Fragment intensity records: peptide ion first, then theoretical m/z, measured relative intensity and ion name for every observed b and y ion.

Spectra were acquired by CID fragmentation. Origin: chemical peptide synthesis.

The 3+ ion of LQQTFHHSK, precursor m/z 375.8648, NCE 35
[147.113,100] y1
[186.106,47] y3^2
[234.145,134] y2
[242.150,374] b2
[254.635,120] y4^2
[328.169,106] y5^2
[370.208,999] b3
[371.204,101] y3
[378.195,22] b6^2
[442.722,904] y7^2
[446.725,213] b7^2
[490.241,234] b8^2
[506.752,570] y8^2
[508.263,104] y4
[618.325,8] b5
[655.331,14] y5
[755.383,6] b6
[756.379,17] y6
[884.437,3] y7
[892.442,4] b7

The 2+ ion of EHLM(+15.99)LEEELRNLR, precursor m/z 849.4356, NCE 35
[267.109,50] b2
[288.203,33] y2
[380.193,60] b3
[385.181,36] b6^2
[400.741,38] y6^2
[402.246,103] y3
[449.702,8] b7^2
[465.262,40] y7^2
[514.224,35] b8^2
[527.228,66] b4
[558.347,43] y4
[570.766,49] b9^2
[586.325,34] y9^2
[640.312,116] b5
[671.431,315] y5
[716.385,150] y11^2
[762.380,132] b12^2
[769.355,270] b6
[784.914,999] y12^2
[800.474,456] y6
[898.398,126] b7
[929.516,394] y7
[1027.440,163] b8
[1058.559,52] y8
[1140.524,41] b9
[1171.643,29] y9
[1296.625,61] b10
[1318.678,3] y10
[1410.668,41] b11
[1431.762,7] y11
[1523.752,131] b12
[1568.821,16] y12

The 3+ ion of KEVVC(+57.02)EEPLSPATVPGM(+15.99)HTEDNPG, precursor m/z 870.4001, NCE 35
[258.145,14] b2
[287.135,7] y3
[357.213,13] b3
[373.181,32] b6^2
[402.162,33] y4
[456.282,48] b4
[486.229,23] b8^2
[487.188,13] y9^2
[531.205,12] y5
[535.714,262] y10^2
[585.248,65] y11^2
[586.287,27] b10^2
[616.312,59] b5
[632.252,65] y6
[670.332,56] b12^2
[671.291,12] y13^2
[719.817,291] y14^2
[720.856,112] b13^2
[745.355,86] b6
[763.333,293] y15^2
[769.311,63] y7
[770.390,602] b14^2
[818.916,32] b15^2
[847.427,44] b16^2
[874.398,46] b7
[916.346,9] y8
[920.945,47] b17^2
[932.923,12] y18^2
[971.450,11] b8
[973.368,41] y9
[989.474,45] b18^2
[997.444,4] y19^2
[1070.421,999] y10
[1077.459,45] y20^2
[1084.534,105] b9
[1104.519,65] b20^2
[1162.033,106] b21^2
[1169.489,22] y11
[1171.566,145] b10
[1176.528,3] y22^2
[1219.054,798] b22^2
[1267.581,7] b23^2
[1268.619,7] b11
[1270.537,17] y12
[1339.656,11] b12
[1341.574,12] y13
[1438.627,34] y14
[1440.704,52] b13
[1525.659,7] y15
[1539.772,43] b14